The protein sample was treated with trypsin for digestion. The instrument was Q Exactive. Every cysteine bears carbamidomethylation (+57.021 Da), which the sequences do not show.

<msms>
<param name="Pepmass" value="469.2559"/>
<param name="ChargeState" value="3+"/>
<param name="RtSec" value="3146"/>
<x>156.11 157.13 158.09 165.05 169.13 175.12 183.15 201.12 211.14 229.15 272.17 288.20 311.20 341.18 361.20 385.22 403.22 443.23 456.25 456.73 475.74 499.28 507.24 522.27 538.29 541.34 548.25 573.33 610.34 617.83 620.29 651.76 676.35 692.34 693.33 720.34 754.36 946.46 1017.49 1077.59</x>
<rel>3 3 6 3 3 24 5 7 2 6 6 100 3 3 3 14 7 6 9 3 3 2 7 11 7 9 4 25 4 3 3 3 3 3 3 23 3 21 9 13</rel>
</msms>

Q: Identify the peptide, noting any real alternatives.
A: TANRYNLGLDLR, confident, 99%

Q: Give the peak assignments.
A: y1-NH3 158.09, y1 175.12, y2 288.20, y3-H2O 385.22, y3 403.22, b4 443.23, y4-NH3 499.28, int. NRYN 548.25, y5 573.33, a6 692.34, b6 720.34

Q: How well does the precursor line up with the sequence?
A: Compared with the calculated m/z (469.2564), the error amounts to -1.1 ppm.